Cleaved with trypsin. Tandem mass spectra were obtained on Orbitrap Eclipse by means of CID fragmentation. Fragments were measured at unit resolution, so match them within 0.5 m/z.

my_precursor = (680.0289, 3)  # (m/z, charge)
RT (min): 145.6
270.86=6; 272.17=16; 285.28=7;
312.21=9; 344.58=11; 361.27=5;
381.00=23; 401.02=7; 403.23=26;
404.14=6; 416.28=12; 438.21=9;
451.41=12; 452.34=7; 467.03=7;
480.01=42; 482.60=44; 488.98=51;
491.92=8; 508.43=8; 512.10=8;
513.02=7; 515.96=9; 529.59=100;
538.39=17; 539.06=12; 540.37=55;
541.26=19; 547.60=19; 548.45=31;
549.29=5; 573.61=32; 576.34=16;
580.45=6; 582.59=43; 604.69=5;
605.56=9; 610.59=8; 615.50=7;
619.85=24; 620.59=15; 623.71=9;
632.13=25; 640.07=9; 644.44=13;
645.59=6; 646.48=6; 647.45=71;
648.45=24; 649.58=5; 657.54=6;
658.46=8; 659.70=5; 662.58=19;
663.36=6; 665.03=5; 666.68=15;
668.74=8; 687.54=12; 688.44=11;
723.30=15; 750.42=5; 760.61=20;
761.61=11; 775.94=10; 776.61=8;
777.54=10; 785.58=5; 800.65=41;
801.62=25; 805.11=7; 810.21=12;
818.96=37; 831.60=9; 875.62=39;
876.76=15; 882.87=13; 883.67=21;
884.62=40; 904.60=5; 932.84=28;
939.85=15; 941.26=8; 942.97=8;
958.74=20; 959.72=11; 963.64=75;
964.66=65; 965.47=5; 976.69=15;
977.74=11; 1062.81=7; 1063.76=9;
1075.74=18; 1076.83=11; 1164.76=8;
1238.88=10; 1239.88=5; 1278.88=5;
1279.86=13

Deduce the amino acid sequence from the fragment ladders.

Precursor: m/z 680.0289; charge: 3+; neutral mass: 2037.065 Da.

y ions, from the C-terminus, starting at water plus a proton (19.018):
y2 272.17: +253.15 = possibly P + R
y3 403.23: +131.06 = M
y4 540.37: +137.14 = H
y5 687.54: +147.17 = F
y6 800.65: +113.11 = L/I
y7 963.64: +162.99 = Y
y8 1062.81: +99.17 = V
y10 1278.88: +216.07 = possibly D + T, or E + S
Delta (MH+ - last y): 759.19 = an unassigned stretch

b series, N-terminal end first, starting from the mass of a proton (1.007):
b2 548.45: +547.44 = possibly D + Q, or E + N, or G + W, or R + S, after taking off the terminal +304.21
b3 647.45: +99.00 = V
b4 760.61: +113.16 = L/I
b5 875.62: +115.01 = D
b6 976.69: +101.07 = T
b7 1075.74: +99.05 = V
b8 1238.88: +163.14 = Y

From these steps alone: [547.44]VLDTVYLFHM[253.15]. Mass does not tell L from I, so L stands for either.

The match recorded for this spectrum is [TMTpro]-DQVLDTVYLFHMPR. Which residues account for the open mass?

547.44 Da is [TMTpro]-DQ, whose residues add up to 547.293.
253.15 Da is PR, whose residues add up to 253.154.
The peptide's calculated mass is 2037.068 Da.

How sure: 99%
Explained peaks: 529.59 b7-H2O(2+) | 963.64 y7 | 647.45 b3 | 540.37 y4 | 488.98 b6(2+) | 482.60 y7(2+) | 582.59 y9(2+) | 800.65 y6 | 875.62 b5 | 573.61 y9-H2O(2+) | 548.45 b2 | 932.84 b13(2+) | 403.23 y3 | 801.62 y6 M+1 | 648.45 b3 M+1 | 760.61 b4 | 541.26 y4 M+1 | 1075.74 b7 | 538.39 b7(2+) | 272.17 y2 | 876.76 b5 M+1 | 976.69 b6 | 687.54 y5 | 810.21 y13(2+) | 761.61 b4 M+1 | 977.74 b6 M+1 | 1076.83 b7 M+1 | 1238.88 b8 | 640.07 y10(2+) | 1062.81 y8 | 401.02 y6(2+) | 404.14 y3 M+1 | 270.86 y4(2+) | 549.29 b2 M+1 | 1278.88 y10 | 1239.88 b8 M+1